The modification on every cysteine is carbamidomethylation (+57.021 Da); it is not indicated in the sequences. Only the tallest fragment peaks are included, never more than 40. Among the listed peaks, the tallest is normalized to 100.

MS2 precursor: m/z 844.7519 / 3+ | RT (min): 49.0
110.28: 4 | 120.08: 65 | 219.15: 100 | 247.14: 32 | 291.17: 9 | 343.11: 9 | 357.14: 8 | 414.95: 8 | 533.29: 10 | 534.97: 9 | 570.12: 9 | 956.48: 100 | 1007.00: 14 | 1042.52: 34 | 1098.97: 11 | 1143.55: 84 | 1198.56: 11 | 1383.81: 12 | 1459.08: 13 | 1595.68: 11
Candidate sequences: {"FVSDATPQAEVYLRMYQLESGK": 0.90}
Mods: none
Molecular formula: C113H174N28O36S
Precursor error: -1.1 ppm
Share of listed intensity explained: 81%
Protein match: TBC1 domain family member 7 (TBC1D7, Q9P0N9)
Species: Homo sapiens
Measured neutral mass: 2531.234 Da
Order taken from the database: F1-V2, S3-D4, P7-Q17, L18-E19, S20-K22
Matched peaks: 120.08 = Imm-F; 219.15 = a2; 247.14 = b2; 291.17 = y3; 533.29 = y5; 956.48 = y16 2+; 1007.00 = y17 2+; 1042.52 = y18 2+; 1143.55 = y20 2+

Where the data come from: Sample source (organism): Homo sapiens. Digested with trypsin. Fragmentation = HCD.